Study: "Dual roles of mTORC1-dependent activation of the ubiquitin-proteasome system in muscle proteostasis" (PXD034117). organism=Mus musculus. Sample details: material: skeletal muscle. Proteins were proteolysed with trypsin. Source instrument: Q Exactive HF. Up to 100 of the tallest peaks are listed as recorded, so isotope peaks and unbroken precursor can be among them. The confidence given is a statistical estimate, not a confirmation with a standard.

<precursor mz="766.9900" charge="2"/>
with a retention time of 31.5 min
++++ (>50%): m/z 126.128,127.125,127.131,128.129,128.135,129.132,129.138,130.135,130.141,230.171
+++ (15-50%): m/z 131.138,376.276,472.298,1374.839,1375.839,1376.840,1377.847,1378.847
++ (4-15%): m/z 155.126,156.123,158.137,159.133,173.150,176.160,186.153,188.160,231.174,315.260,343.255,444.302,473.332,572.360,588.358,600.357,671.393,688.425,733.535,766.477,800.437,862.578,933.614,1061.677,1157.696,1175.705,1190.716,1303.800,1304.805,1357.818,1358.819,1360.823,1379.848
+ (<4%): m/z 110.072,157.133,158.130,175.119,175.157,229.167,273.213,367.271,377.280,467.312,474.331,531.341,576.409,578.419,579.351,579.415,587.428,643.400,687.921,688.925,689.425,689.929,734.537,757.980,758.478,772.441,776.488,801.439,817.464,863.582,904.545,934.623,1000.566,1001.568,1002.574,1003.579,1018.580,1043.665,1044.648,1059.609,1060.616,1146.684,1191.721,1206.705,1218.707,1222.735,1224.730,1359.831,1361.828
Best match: [+229.1629]-LEQAEK[+229.1629]K[+229.1629]
Certainty: 99%
Next best: none found
Formula: C60[13C]12H124N13[15N]3O19
Theoretical neutral mass: 1531.9542 Da
Precursor error: +7.3 ppm
Share of listed intensity explained: 74%
Organism: Mus musculus
Assigned peaks: 376.276 y1 +K[+229.1629]; 733.535 y2 +K[+229.1629]; 862.578 y3 +E; 933.614 y4 +A; 467.312 y4²⁺; 1061.677 y5 +Q; 531.341 y5²⁺; 1190.716 y6 +E; 343.255 b1 +[+229.1629]-L; 472.298 b2 +E; 600.357 b3 +Q; 671.393 b4 +A; 800.437 b5 +E; 1157.696 b6 +K[+229.1629]; 579.351 b6²⁺; 1043.665 y5-H2O; 1044.648 y5-NH3; 315.260 a1; 444.302 a2; 572.360 a3; 643.400 a4; 772.441 a5; 757.980 parent-H2O²⁺; 758.478 parent-NH3²⁺; 230.171 whole tag; 126.128 reporter; 127.125 reporter; 127.131 reporter; 128.129 reporter; 128.135 reporter; 129.132 reporter; 129.138 reporter; 130.135 reporter; 130.141 reporter; 131.138 reporter; 231.174 whole tag isotope; 377.280 y1 isotope; 734.537 y2 isotope; 801.439 b5 isotope; 863.582 y3 isotope; 934.623 y4 isotope; 1191.721 y6 isotope